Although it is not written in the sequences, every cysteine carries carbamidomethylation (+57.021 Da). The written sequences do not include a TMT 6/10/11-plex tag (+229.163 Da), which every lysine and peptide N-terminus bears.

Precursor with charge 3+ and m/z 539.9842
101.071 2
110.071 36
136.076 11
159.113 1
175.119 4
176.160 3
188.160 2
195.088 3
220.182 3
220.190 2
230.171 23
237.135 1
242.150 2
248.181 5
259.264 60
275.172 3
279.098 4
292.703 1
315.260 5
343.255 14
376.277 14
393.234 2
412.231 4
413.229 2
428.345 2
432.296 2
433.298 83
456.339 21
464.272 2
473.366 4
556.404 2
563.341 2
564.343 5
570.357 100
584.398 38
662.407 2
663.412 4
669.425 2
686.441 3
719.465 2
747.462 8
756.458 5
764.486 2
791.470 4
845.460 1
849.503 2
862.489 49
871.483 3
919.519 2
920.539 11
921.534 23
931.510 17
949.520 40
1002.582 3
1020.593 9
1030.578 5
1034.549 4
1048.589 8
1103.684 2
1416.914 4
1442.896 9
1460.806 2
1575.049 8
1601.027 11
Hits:
1) LLQYDSVHGK (firm, 99%)
Theoretical neutral mass: 1616.9292 Da | Precursor mass error: +1.0 ppm | Matched intensity: 72% | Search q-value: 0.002 | Protein: Glyceraldehyde-3-phosphate dehydrogenase 1 (gapA, P09124) | Neutral mass: 1616.931 Da | Cleavage: one end was not made by the enzyme | Residues the ladder does not order: none
Peak identities:
| m/z | ion |
|---|---|
| 101.071 | immonium Q |
| 110.071 | immonium H |
| 136.076 | immonium Y |
| 195.088 | internal HG |
| 230.171 | tag ion |
| 237.135 | internal VH |
| 242.150 | internal LQ |
| 279.098 | internal YD |
| 315.260 | a1 |
| 343.255 | b1 |
| 376.277 | y1 |
| 428.345 | a2 |
| 433.298 | y2 |
| 456.339 | b2 |
| 556.404 | a3 |
| 570.357 | y3 |
| 584.398 | b3 |
| 669.425 | y4 |
| 719.465 | a4 |
| 747.462 | b4 |
| 756.458 | y5 |
| 845.460 | b5-NH3 |
| 862.489 | b5 |
| 871.483 | y6 |
| 931.510 | b6-H2O |
| 949.520 | b6 |
| 1020.593 | a7 |
| 1030.578 | b7-H2O |
| 1034.549 | y7 |
| 1048.589 | b7 |

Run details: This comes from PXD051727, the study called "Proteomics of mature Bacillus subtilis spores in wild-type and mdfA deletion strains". The sample was taken from Bacillus subtilis PY79. The sample: strain: PY79; material: mature spores; extract: high pH reversed-phase peptide fraction; fraction: 5. The sample was digested using trypsin. Run on Orbitrap Fusion.